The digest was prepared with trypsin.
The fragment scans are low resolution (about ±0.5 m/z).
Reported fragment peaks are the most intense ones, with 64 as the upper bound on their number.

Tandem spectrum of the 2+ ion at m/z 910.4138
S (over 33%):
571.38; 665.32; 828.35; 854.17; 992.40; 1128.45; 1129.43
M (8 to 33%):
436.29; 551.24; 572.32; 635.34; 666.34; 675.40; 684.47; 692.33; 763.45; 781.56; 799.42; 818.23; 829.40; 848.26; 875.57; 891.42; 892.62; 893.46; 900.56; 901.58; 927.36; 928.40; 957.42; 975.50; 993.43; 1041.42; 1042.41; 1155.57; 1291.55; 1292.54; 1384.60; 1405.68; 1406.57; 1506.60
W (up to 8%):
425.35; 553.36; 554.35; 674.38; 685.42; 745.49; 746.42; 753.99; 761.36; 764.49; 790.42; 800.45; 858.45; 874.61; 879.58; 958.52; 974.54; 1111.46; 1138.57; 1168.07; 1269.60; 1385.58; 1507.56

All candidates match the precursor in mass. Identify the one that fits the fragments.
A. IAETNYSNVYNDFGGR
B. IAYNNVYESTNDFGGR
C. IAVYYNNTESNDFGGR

Chosen: A (IAETNYSNVYNDFGGR).

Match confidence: firm
Peak annotations:
ion	m/z
y7	828.35
y10	1128.45
y15++	854.17
y6	665.32
b9	992.40
y10 13C	1129.43
y7 13C	829.40
y11	1291.55
y9	1041.42
y8	927.36
y9 13C	1042.41
y4	436.29
b9-NH3	975.50
y5	551.24
b6-NH3	675.40
y6 13C	666.34
y11 13C	1292.54
b6	692.33
y8 13C	928.40
b10	1155.57
b12	1384.60
b9 13C	993.43
y12	1405.68
y12 13C	1406.57
y13	1506.60
b10-NH3	1138.57
b6-H2O	674.38
y13++	753.99
b9-H2O	974.54
b12 13C	1385.58
y13 13C	1507.56
b7-H2O	761.36
b11	1269.60
y10-NH3	1111.46